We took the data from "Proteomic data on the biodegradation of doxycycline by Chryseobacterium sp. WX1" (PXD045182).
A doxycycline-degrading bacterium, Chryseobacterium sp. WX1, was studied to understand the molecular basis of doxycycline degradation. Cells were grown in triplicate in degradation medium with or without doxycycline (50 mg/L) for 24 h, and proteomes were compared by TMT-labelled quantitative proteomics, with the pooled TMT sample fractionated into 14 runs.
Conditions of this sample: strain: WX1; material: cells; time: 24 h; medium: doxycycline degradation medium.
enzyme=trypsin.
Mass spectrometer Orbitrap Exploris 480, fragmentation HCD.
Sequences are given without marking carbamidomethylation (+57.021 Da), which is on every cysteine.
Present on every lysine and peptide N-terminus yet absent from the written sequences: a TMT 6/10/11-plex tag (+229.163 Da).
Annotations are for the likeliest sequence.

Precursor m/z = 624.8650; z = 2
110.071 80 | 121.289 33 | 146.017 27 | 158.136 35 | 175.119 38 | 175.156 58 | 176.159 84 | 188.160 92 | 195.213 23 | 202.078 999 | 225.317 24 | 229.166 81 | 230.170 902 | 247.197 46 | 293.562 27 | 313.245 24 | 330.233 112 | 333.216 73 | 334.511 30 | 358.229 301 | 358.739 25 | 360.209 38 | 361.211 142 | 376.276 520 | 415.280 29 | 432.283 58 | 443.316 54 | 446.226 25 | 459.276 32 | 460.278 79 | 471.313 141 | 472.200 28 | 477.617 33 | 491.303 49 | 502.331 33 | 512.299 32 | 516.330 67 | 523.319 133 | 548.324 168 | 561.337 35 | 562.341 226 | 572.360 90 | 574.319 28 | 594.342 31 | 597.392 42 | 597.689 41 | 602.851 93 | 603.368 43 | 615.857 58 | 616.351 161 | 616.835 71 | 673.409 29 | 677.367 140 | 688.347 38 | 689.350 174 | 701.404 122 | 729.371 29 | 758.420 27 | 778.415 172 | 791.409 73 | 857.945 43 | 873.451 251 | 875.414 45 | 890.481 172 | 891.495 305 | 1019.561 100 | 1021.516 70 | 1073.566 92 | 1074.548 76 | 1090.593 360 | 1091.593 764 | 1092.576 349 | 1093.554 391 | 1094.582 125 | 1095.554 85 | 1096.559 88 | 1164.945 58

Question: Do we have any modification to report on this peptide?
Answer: None to report.

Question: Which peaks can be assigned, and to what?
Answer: y1 +K 376.276; y2 +D 491.303; y3 +G 548.324; y4 +E 677.367; y5 +T 778.415; y6 +L 891.495; b1 +Q 358.229; b2 +L 471.313; b3 +T 572.360; b4 +E 701.404; b5 +G 758.420; b6 +D 873.451; a1 330.233; a2 443.316; a4 673.409; precursor-H2O^2 615.857; precursor-NH3^2 616.351; intact tag 230.170

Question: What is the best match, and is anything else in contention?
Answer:
  QLTEGDK - 99%

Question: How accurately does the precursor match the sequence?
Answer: m/z calculated: 624.8636. Resulting error: +2.2 ppm.

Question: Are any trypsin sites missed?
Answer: No missed sites.

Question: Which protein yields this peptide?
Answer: Carboxyl-terminal protease (AOB46_11605, A0A0N0ZWD1, Chryseobacterium indologenes), residues 296 to 302.